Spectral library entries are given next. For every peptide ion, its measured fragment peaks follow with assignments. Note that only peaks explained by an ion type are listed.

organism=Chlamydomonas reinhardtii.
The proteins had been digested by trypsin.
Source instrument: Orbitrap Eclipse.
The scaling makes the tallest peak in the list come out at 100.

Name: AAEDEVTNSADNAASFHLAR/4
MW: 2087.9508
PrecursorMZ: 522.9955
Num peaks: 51
159.076 12 int(SA)
175.119 19 y1
198.087 9 int(TN-H2O)
202.082 13 int(NS)
216.098 14 int(TN)
217.082 11 int(ED-CO)
227.066 14 int(ED-H2O)
230.077 25 int(DN)
245.077 47 int(ED)
246.156 20 y2
248.653 14 y4++
272.124 10 b3
301.114 18 int(ADN)
316.113 17 int(AED)
344.145 13 int(DEV)
356.108 18 int(EDE-H2O)
359.240 30 y3
365.704 28 y6++
372.151 9 int(ADNA)
374.120 21 int(EDE)
387.151 19 b4
401.222 30 y7++
436.741 34 y8++
445.156 13 int(AEDE)
493.762 40 y9++
496.299 48 y4
498.183 10 b5-H2O
516.194 41 b5
518.743 12 precursor-NH3++++
518.992 9 precursor-NH3++++ isotope
542.763 17 y10-NH3++
551.275 100 y10++
586.794 64 y11++
587.267 10 a6
597.251 9 b6-H2O
615.262 32 b6
621.304 14 y12-H2O++
630.310 52 y12++
643.367 35 y5
678.326 18 y13-H2O++
678.821 21 y13-NH3++
687.331 56 y13++
698.298 12 b7-H2O
728.850 14 y14-H2O++
729.346 41 y14-NH3++
730.399 91 y6
737.855 23 y14++
801.436 84 y7
872.472 30 y8
986.515 19 y9
1101.542 16 y10
Probability: 99%

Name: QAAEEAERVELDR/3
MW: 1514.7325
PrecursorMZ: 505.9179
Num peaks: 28
172.108 3 a2
173.092 2 int(AE-CO)
175.119 8 y1
182.092 3 b2-H2O
183.077 2 b2-NH3
200.103 2 b2
201.087 7 int(AE)
254.114 2 b3-NH3
259.092 1 int(EE)
330.130 1 int(AEE)
383.156 2 b4-NH3
394.225 4 y6++
403.230 3 y3
439.553 2 y11+++
458.746 6 y7++
494.264 23 y8++
499.915 100 precursor-H2O+++
532.273 3 y4
548.257 1 b10-H2O++
549.781 4 y9-H2O++
558.786 31 y9++
605.297 2 b11-NH3++
614.301 9 y10-H2O++
623.307 17 y10++
631.341 2 y5
658.825 26 y11++
662.312 3 b12-H2O++
694.343 7 y12++
Probability: 99%

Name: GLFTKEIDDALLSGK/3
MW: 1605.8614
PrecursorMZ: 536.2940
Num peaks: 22
171.113 23 b2
204.135 12 y2
230.150 5 int(TK)
291.166 39 y3
404.250 41 y4
479.593 8 y13+++
506.261 9 int(FTKE)
517.334 24 y5
530.291 8 precursor-H2O+++
588.372 14 y6
594.828 19 y11++
595.329 20 y11++ isotope
645.351 26 y12++
676.368 8 b6
703.398 24 y7
709.879 20 y13-H2O++
718.885 92 y13++
719.387 100 y13++ isotope
818.425 21 y8
931.510 16 y9
1060.547 14 y10
1061.552 17 y10 isotope
Probability: 99%